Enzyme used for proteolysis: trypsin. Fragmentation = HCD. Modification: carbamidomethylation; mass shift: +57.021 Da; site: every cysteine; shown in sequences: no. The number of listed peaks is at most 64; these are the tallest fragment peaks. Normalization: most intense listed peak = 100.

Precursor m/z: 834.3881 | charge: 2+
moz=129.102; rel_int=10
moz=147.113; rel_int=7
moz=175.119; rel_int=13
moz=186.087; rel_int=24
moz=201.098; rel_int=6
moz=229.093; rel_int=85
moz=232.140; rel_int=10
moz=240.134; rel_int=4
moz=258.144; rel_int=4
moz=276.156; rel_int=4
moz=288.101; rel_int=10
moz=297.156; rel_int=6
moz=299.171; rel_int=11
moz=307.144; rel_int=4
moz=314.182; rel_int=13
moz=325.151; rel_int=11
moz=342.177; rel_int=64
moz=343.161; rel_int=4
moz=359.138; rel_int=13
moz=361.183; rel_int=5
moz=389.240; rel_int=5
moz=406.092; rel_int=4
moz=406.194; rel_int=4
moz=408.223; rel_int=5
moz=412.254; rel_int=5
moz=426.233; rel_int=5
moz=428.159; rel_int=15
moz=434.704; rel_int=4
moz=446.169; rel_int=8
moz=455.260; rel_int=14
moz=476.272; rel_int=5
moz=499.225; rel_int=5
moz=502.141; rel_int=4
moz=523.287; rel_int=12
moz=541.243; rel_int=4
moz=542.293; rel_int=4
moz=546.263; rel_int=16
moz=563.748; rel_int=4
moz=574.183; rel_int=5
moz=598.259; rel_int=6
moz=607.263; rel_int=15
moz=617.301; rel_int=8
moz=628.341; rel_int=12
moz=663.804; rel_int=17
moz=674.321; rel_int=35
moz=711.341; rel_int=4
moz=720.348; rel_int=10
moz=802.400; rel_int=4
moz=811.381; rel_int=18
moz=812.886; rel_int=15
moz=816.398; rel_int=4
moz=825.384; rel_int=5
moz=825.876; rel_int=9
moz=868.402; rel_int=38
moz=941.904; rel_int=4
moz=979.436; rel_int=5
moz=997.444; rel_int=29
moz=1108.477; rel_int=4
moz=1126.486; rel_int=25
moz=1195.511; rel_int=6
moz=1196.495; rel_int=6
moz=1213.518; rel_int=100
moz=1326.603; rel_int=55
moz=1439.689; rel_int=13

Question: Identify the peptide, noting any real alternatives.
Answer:
1. [Carbamyl]-GQLLSEEGHGAGQEGR (confidence 0.99)

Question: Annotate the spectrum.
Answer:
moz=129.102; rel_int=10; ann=?
moz=147.113; rel_int=7; ann=?
moz=175.119; rel_int=13; ann=y(1)
moz=186.087; rel_int=24; ann=int(GQ)
moz=201.098; rel_int=6; ann=a(2)
moz=229.093; rel_int=85; ann=b(2)
moz=232.140; rel_int=10; ann=y(2)
moz=240.134; rel_int=4; ann=?
moz=258.144; rel_int=4; ann=?
moz=276.156; rel_int=4; ann=?
moz=288.101; rel_int=10; ann=?
moz=297.156; rel_int=6; ann=?
moz=299.171; rel_int=11; ann=?
moz=307.144; rel_int=4; ann=?
moz=314.182; rel_int=13; ann=a(3)
moz=325.151; rel_int=11; ann=b(3)-NH3
moz=342.177; rel_int=64; ann=b(3)
moz=343.161; rel_int=4; ann=?
moz=359.138; rel_int=13; ann=?
moz=361.183; rel_int=5; ann=y(3)
moz=389.240; rel_int=5; ann=?
moz=406.092; rel_int=4; ann=?
moz=406.194; rel_int=4; ann=y(8)^2
moz=408.223; rel_int=5; ann=?
moz=412.254; rel_int=5; ann=?
moz=426.233; rel_int=5; ann=?
moz=428.159; rel_int=15; ann=?
moz=434.704; rel_int=4; ann=y(9)^2
moz=446.169; rel_int=8; ann=?
moz=455.260; rel_int=14; ann=b(4)
moz=476.272; rel_int=5; ann=?
moz=499.225; rel_int=5; ann=y(10)^2
moz=502.141; rel_int=4; ann=?
moz=523.287; rel_int=12; ann=?
moz=541.243; rel_int=4; ann=?
moz=542.293; rel_int=4; ann=b(5)
moz=546.263; rel_int=16; ann=y(5)
moz=563.748; rel_int=4; ann=y(11)^2
moz=574.183; rel_int=5; ann=?
moz=598.259; rel_int=6; ann=y(12)-H2O^2
moz=607.263; rel_int=15; ann=y(12)^2
moz=617.301; rel_int=8; ann=y(6)
moz=628.341; rel_int=12; ann=?
moz=663.804; rel_int=17; ann=y(13)^2
moz=674.321; rel_int=35; ann=y(7)
moz=711.341; rel_int=4; ann=y(14)-H2O^2
moz=720.348; rel_int=10; ann=y(14)^2
moz=802.400; rel_int=4; ann=?
moz=811.381; rel_int=18; ann=y(8)
moz=812.886; rel_int=15; ann=?
moz=816.398; rel_int=4; ann=?
moz=825.384; rel_int=5; ann=parent-H2O^2
moz=825.876; rel_int=9; ann=parent-NH3^2
moz=868.402; rel_int=38; ann=y(9)
moz=941.904; rel_int=4; ann=?
moz=979.436; rel_int=5; ann=y(10)-H2O
moz=997.444; rel_int=29; ann=y(10)
moz=1108.477; rel_int=4; ann=y(11)-H2O
moz=1126.486; rel_int=25; ann=y(11)
moz=1195.511; rel_int=6; ann=y(12)-H2O
moz=1196.495; rel_int=6; ann=y(12)-NH3
moz=1213.518; rel_int=100; ann=y(12)
moz=1326.603; rel_int=55; ann=y(13)
moz=1439.689; rel_int=13; ann=y(14)

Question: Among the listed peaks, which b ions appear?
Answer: b2, b3, b4 and b5.